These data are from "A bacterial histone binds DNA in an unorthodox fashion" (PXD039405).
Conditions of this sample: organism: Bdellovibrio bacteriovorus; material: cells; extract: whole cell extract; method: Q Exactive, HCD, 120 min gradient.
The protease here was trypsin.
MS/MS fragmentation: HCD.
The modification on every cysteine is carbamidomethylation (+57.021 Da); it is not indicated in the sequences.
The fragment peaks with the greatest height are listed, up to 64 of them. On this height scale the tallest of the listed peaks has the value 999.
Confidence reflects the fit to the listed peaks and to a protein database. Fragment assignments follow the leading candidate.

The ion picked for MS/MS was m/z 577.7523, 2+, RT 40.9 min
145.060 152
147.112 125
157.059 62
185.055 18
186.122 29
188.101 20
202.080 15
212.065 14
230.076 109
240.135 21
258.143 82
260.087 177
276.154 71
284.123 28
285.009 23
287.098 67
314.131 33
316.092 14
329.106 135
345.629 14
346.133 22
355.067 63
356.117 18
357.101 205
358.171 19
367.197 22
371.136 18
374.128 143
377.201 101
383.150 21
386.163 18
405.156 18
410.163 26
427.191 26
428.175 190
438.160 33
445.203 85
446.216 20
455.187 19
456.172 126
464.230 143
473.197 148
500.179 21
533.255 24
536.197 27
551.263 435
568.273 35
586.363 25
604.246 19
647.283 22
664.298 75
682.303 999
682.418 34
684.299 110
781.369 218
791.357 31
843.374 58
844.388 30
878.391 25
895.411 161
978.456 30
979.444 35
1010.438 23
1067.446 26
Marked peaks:
145.060,b2
147.112,y1
202.080,internal DN-28
230.076,internal DN
258.143,y2-18
260.087,b3
276.154,y2
287.098,internal GDN
346.133,a4
356.117,b4-18
357.101,b4-17
374.128,b4
377.201,y3
386.163,internal GDNV
405.156,internal SSTE
445.203,a5
455.187,b5-18
456.172,b5-17
464.230,y4
473.197,b5
533.255,y5-18
551.263,y5
664.298,y6-18
682.303,y6
781.369,y7
878.391,y8-17
895.411,y8
1010.438,y9
Candidates:
- SGDNVMSSTEK 99%
Monoisotopic mass: 1153.4921 Da
Share of listed intensity explained: 74%
Backbone bonds with an ion: 9 of 10
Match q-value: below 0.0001
Source protein: Uncharacterized protein (B9G79_03775, A0A1Z3N5J8)
Organism: Bdellovibrio bacteriovorus
Precursor neutral mass: 1153.490 Da